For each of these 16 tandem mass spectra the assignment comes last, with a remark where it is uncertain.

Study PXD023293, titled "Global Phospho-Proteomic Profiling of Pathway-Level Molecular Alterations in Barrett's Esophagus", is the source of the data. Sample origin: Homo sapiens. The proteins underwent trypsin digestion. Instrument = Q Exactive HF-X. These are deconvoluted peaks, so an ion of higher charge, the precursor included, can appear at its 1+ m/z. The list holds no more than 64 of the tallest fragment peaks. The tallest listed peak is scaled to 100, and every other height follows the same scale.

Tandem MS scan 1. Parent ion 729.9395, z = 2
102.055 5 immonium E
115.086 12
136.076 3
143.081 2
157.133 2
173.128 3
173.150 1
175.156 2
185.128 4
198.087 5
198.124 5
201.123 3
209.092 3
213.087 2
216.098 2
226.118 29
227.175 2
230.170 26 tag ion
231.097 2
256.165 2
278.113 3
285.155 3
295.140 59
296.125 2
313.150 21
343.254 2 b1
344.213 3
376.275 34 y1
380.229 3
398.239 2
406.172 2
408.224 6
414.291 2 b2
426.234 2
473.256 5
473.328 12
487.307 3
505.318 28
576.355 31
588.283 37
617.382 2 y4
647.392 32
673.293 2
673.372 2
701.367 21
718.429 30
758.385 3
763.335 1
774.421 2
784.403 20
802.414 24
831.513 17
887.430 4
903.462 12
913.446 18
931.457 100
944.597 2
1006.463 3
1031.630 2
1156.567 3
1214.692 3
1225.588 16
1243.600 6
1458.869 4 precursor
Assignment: (tmt)-LALWEGPSK(tmt) [60%]

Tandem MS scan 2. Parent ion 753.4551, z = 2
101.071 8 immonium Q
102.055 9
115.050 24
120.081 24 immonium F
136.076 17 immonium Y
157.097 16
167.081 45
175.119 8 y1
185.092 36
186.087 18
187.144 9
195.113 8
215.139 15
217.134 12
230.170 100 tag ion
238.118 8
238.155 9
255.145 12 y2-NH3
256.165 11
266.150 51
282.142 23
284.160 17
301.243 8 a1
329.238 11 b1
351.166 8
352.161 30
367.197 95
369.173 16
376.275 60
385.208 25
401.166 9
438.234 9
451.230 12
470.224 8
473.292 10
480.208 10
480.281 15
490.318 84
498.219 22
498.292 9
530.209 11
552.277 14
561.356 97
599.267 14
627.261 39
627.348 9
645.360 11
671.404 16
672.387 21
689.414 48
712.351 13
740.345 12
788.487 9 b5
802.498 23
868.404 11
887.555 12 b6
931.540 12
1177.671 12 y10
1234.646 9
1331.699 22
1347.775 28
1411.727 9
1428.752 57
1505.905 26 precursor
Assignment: (tmt)-VAQFLVIYAPR [90%]

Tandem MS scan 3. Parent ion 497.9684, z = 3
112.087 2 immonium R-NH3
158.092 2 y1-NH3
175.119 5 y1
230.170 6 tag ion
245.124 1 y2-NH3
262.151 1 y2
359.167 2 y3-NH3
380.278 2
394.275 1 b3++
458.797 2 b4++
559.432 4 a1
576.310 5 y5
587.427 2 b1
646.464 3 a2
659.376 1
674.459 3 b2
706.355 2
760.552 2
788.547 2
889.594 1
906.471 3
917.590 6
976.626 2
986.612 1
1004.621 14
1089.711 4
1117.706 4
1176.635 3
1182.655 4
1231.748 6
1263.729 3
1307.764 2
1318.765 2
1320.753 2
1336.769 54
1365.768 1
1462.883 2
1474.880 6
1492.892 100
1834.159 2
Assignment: (tmt)-K(tmt)SLESINSR [90%]

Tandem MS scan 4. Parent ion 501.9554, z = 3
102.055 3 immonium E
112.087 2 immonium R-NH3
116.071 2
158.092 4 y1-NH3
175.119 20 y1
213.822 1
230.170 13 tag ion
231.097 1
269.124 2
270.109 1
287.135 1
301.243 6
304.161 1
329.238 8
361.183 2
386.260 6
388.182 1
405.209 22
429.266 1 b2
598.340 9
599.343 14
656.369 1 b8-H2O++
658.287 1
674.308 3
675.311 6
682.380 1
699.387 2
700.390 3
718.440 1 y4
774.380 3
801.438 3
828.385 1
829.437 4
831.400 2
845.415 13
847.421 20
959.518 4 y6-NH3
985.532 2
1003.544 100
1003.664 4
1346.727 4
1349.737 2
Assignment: (tmt)-AQVEEEGK(tmt)R [90%]

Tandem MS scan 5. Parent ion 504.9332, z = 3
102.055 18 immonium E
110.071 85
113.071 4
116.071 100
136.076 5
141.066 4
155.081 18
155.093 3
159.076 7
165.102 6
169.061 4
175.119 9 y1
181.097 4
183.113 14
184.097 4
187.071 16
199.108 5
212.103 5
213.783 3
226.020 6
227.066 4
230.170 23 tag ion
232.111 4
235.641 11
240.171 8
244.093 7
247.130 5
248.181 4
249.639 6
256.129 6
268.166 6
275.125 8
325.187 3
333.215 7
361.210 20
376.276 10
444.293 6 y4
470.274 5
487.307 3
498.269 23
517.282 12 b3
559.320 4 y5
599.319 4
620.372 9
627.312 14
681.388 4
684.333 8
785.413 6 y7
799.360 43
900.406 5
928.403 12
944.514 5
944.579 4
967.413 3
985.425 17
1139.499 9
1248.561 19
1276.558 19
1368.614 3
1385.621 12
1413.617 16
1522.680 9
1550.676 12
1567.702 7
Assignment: (tmt)-EASPNPEDGIVR [90%]

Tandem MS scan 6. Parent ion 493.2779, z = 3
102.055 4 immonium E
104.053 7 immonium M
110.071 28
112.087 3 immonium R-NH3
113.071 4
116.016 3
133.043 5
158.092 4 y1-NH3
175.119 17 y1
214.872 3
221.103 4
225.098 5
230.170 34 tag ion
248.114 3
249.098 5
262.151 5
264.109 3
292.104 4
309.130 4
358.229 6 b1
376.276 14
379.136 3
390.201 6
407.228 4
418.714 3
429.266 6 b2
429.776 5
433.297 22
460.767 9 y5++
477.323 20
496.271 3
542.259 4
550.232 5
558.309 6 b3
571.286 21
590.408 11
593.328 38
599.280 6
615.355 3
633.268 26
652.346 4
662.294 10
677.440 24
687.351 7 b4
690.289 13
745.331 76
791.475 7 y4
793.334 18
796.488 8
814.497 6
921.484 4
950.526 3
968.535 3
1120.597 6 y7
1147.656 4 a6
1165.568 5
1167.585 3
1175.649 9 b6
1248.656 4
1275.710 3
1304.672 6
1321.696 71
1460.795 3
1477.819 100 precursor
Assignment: (tmt)-QAEEMK(tmt)QR [90%]

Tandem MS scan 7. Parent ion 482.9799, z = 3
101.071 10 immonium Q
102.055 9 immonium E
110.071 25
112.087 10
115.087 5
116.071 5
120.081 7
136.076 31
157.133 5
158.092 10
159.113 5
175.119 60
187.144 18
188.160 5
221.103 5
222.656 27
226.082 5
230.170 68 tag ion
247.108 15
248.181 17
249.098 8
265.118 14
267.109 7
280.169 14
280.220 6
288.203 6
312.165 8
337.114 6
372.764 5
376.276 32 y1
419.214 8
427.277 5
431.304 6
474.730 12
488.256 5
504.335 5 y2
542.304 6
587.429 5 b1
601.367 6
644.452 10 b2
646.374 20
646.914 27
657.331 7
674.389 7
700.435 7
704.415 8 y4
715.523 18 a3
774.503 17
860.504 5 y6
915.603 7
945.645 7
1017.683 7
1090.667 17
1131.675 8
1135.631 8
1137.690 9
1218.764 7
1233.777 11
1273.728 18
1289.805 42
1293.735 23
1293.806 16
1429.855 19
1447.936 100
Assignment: (tmt)-K(tmt)GVAEQK(tmt) [90%]

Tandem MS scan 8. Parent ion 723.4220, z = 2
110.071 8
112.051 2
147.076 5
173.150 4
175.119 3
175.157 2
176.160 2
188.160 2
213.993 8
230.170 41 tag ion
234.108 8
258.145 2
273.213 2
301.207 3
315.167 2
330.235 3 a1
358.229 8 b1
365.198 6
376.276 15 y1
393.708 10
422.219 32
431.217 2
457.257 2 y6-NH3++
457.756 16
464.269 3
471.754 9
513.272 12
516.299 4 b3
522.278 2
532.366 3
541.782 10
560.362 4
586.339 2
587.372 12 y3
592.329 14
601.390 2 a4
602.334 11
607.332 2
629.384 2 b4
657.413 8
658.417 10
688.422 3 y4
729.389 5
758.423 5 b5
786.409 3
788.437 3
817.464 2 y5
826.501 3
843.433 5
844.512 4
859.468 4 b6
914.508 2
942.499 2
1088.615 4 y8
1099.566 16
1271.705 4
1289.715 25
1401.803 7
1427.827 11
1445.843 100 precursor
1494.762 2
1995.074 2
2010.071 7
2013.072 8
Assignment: (tmt)-QTGIETPNK(tmt) [90%]

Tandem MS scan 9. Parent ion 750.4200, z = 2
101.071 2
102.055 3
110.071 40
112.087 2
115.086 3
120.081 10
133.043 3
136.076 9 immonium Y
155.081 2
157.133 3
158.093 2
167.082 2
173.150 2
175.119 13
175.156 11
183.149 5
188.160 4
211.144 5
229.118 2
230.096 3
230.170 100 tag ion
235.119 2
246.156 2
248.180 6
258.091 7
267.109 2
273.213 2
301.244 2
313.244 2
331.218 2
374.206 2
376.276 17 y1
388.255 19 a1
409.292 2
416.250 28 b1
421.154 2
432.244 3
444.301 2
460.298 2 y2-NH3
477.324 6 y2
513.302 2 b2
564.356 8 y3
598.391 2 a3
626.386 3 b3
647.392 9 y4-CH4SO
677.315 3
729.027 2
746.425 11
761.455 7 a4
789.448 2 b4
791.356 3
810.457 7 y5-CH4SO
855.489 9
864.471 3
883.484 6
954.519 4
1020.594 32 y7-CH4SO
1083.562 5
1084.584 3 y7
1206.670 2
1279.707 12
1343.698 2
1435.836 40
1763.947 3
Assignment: (tmt)-WPLYM(ox)STK(tmt) [99%]

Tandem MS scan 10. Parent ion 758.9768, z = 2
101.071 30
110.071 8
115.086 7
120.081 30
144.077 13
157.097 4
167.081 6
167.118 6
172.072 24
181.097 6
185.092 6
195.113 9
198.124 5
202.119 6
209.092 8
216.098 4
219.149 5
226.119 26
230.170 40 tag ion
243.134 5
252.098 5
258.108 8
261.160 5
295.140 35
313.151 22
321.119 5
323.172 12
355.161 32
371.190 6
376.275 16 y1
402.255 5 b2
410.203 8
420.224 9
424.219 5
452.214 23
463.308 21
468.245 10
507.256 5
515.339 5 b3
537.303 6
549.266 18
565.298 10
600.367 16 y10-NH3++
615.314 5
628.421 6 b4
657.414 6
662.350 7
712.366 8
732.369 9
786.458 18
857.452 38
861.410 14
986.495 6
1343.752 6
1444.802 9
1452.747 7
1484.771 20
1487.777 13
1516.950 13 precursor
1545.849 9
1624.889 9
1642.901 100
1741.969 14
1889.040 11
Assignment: (tmt)-ATILAGTANVK(tmt) [90%]

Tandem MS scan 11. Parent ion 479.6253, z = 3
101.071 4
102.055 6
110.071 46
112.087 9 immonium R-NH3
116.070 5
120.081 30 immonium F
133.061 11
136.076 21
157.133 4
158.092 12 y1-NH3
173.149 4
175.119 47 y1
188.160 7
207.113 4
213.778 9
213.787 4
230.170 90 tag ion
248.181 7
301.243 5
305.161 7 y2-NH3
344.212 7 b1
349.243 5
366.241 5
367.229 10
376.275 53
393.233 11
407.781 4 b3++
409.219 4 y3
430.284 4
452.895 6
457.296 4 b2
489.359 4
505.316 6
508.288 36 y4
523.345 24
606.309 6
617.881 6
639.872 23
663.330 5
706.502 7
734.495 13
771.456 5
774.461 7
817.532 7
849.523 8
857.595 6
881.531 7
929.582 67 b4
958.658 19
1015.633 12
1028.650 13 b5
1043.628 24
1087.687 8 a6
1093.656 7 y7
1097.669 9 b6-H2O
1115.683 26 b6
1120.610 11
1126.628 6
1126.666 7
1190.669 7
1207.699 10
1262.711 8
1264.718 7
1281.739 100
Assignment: (tmt)-NLK(tmt)DVSFR [99%]

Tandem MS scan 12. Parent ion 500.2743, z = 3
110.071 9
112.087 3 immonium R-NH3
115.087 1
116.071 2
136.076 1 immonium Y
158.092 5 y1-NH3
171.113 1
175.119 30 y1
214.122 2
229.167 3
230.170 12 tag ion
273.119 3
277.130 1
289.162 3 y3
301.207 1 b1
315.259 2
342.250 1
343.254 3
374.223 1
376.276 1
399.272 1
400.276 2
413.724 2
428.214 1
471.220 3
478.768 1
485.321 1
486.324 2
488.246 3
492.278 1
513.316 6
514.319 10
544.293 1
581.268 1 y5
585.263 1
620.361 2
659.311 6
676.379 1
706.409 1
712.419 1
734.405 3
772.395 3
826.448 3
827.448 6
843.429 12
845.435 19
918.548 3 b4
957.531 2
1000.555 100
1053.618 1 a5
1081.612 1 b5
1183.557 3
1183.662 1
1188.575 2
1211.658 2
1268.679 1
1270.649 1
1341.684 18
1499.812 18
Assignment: (tmt)-AMK(tmt)EYEGGR [90%]

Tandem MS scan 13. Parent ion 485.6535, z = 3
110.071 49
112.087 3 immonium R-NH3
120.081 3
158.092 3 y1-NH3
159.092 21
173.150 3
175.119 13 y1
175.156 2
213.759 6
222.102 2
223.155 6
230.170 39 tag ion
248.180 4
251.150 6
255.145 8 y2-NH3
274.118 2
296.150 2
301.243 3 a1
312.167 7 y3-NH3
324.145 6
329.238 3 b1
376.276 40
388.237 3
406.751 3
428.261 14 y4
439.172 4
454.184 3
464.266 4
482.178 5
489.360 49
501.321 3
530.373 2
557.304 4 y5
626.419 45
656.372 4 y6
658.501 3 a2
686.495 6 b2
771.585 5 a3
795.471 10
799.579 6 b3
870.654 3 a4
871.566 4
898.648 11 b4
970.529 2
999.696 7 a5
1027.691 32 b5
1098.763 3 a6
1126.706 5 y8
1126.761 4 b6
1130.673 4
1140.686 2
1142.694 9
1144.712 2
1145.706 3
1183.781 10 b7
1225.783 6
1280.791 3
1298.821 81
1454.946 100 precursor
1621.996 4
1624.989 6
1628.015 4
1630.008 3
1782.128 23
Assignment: (tmt)-VK(tmt)IVEVGPR [99%]

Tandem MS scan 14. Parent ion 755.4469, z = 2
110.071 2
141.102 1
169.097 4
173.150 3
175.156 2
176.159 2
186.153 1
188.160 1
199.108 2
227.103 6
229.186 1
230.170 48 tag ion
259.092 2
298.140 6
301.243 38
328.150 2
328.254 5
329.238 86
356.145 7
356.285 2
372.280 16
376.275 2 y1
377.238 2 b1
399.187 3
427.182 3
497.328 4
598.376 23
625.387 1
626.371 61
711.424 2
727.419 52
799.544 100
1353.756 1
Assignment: (tmt)-FVGPGGYNLK(tmt) [60%]

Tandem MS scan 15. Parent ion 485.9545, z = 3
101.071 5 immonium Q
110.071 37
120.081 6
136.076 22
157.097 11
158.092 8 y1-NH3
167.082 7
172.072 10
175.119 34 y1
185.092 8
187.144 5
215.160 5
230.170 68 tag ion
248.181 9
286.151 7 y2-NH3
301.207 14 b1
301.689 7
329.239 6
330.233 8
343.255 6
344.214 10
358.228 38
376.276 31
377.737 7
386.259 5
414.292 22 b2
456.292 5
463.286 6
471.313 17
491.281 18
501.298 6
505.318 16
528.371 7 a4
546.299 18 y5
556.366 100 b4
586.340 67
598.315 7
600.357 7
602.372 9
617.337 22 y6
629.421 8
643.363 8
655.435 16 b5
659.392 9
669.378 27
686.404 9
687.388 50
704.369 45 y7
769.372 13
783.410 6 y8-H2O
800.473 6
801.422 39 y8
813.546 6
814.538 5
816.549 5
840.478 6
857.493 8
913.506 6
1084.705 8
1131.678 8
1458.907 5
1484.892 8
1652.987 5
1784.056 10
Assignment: (tmt)-ALAAVPSAGSVQR [99%]

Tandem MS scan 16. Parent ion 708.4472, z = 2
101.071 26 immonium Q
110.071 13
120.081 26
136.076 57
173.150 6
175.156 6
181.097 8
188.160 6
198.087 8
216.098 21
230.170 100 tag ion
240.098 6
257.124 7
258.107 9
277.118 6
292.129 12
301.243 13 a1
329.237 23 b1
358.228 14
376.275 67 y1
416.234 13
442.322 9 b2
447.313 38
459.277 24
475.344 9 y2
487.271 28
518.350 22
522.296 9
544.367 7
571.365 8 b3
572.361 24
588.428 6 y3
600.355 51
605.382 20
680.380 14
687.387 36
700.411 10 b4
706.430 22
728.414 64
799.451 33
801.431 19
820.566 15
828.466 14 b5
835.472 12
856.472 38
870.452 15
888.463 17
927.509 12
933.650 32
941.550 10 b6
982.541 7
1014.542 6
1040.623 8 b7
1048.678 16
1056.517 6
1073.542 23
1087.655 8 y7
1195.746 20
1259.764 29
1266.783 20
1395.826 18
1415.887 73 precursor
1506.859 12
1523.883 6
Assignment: (tmt)-VLEEQLVK(tmt) [90%]